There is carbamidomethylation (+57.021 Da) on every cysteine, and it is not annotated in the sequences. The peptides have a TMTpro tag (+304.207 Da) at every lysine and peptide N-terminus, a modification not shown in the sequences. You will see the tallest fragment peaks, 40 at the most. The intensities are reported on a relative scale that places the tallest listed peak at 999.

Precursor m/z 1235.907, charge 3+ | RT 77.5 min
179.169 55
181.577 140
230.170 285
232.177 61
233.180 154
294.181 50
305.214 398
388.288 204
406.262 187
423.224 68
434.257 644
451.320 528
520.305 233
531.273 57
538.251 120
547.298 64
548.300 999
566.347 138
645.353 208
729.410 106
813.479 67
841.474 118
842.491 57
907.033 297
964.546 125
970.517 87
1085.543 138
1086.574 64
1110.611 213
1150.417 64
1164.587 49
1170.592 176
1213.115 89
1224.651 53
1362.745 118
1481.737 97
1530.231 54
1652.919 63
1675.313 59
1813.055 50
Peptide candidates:
1) ENPPVEDS(+79.97)S(+79.97)DEDDKRNPGNLYDK [firm]
Mods: phosphorylation on S8 and phosphorylation on S9
Calculated monoisotopic mass: 3704.7066 Da
From protein: Dolichyl-diphosphooligosaccharide--protein glycosyltransferase subunit STT3B (Stt3b, Q3TDQ1)
Observed mass: 3704.699 Da
Peak annotations: y1 +K (451.320), y2 +D (566.347), y3 +Y (729.410), y4 +L (842.491), y7 +PGN (1110.611), y8 +N (1224.651), y10 +KR (1813.055), y10++ (907.033), y11++ +D (964.546), y13++ +ED (1086.574), b1 +E (434.257), b2 +N (548.300), b3 +P (645.353), b5 +PV (841.474), b6 +E (970.517), b7 +D (1085.543), y7-NH3++ (547.298), y9-H2O (1362.745), b2-NH3 (531.273), a1 (406.262), a2 (520.305), a5 (813.479), int. PPV (294.181), int. PPVE (423.224), int. PPVED (538.251), cleaved tag (305.214)

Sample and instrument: The sample derives from Mus musculus. Experimental condition: material: bone marrow-derived macrophages. Digest: trypsin. Instrument = Orbitrap Eclipse; fragmentation = HCD.